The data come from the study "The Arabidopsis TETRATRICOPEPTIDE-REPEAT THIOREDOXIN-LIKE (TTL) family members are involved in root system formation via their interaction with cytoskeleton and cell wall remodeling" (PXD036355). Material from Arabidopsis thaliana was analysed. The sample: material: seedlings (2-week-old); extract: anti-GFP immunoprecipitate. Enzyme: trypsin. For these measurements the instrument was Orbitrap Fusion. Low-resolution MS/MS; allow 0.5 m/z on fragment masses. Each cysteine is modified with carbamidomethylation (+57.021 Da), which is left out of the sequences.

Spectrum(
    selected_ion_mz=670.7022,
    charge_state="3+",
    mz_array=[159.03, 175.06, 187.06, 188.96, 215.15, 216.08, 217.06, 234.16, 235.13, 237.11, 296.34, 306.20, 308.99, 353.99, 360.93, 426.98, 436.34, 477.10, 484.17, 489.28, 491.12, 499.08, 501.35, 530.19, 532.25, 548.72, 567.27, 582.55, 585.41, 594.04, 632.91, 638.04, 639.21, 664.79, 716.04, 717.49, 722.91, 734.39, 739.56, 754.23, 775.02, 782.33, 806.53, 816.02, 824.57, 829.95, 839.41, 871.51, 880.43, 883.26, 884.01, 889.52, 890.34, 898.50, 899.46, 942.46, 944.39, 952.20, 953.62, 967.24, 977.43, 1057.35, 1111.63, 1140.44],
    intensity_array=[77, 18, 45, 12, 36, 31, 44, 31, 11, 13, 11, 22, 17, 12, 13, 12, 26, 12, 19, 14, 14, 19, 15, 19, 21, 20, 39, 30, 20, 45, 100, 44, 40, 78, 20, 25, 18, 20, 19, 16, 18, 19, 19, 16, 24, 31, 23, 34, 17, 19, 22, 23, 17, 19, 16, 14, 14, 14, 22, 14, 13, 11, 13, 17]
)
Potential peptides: {"DVPRPIKFWHQTGLTSK": "very strong"}
Formula: C93H144N26O24
Precursor mass error: +0.0 ppm
Matched intensity: 32%
Observed mass: 2009.085 Da
Residues whose order the peaks leave open: D1-V2, R4-K7, Q11-G13, L14-T15, S16-K17
Fragment ions: immonium W 159.03, a2 187.06, b2 215.15, y2 234.16, y8++ 436.34, y14+++ 567.27, precursor-H2O+++ 664.79, y7-NH3 717.49, y7 734.39, b13++ 782.33, b7 806.53, y8 871.51, y15++ 898.50, b8 953.62